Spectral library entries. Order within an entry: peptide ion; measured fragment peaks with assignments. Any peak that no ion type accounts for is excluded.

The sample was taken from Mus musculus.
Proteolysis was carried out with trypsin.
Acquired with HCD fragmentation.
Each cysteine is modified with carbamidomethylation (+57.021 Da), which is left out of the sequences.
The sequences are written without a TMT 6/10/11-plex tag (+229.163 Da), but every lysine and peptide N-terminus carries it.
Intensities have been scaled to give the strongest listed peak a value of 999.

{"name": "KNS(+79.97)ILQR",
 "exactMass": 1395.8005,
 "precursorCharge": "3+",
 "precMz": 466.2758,
 "peak_list": [[101.07, 63, "imm(Q)"], [112.09, 138, "imm(R-NH3)"], [158.09, 65, "y1-NH3"], [175.12, 500, "y1"], [230.17, 309, "intact tag"], [286.15, 57, "y2-NH3"], [294.22, 106, "b1²⁺"], [303.18, 32, "y2"], [351.24, 145, "b2²⁺"], [385.75, 398, "b3-H3PO4²⁺"], [416.26, 108, "y3"], [433.62, 999, "parent-H3PO4³⁺"], [442.29, 276, "b4-H3PO4²⁺"], [498.84, 130, "b5-H3PO4²⁺"], [529.35, 49, "y4"], [598.37, 49, "y5-H3PO4"], [712.41, 56, "y6-H3PO4"]]}
Match probability: 0.99

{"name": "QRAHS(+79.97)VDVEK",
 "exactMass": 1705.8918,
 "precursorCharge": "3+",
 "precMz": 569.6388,
 "peak_list": [[110.07, 325, "imm(H)"], [112.09, 24, "imm(R-NH3)"], [230.17, 317, "intact tag"], [257.67, 114, "b2²⁺"], [353.20, 56, "b4-NH3²⁺"], [358.23, 52, "b1"], [361.72, 98, "b4²⁺"], [376.28, 179, "y1"], [396.23, 275, "b5-H3PO4²⁺"], [445.76, 58, "b6-H3PO4²⁺"], [497.31, 62, "b2-NH3"], [503.28, 473, "b7-H3PO4²⁺"], [505.32, 141, "y2"], [514.33, 17, "b2"], [536.98, 999, "parent-H3PO4³⁺"], [552.81, 41, "b8-H3PO4²⁺"], [585.37, 24, "b3"], [604.39, 260, "y3"], [617.33, 88, "b9-H3PO4²⁺"], [705.40, 19, "b4-NH3"], [719.42, 178, "y4"], [818.48, 51, "y5"], [887.51, 94, "y6-H3PO4"], [1005.55, 59, "b7-H3PO4"]]}
Match probability: 0.99

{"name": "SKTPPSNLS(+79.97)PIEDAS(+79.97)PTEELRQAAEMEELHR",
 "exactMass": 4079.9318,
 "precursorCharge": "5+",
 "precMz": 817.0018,
 "peak_list": [[102.06, 178, "imm(E)"], [110.07, 257, "imm(H)"], [175.12, 426, "y1"], [230.17, 266, "intact tag"], [388.26, 289, "b3²⁺"], [425.26, 106, "y3"], [528.83, 288, "b6²⁺"], [554.31, 123, "y4"], [585.85, 999, "b7²⁺"], [642.39, 125, "b8²⁺"], [676.90, 908, "b9-H3PO4²⁺"], [725.43, 175, "b10-H3PO4²⁺"], [741.88, 146, "y12²⁺"], [742.38, 171, "y12²⁺+i"], [775.51, 105, "b3"], [814.39, 128, "y6"], [870.92, 141, "y14²⁺"], [904.01, 142, "b13-H3PO4²⁺"], [921.45, 159, "y15²⁺"], [969.97, 428, "y16²⁺"], [970.47, 725, "y16²⁺+i"], [1004.48, 141, "y17-H3PO4²⁺"], [1004.99, 262, "y17-H3PO4²⁺+i"], [1040.00, 382, "y18-H3PO4²⁺"], [1040.50, 557, "y18-H3PO4²⁺+i"], [1097.52, 306, "y19-H3PO4²⁺"], [1098.02, 573, "y19-H3PO4²⁺+i"], [1162.54, 725, "b17-NH3²⁺"]]}
Match probability: 0.98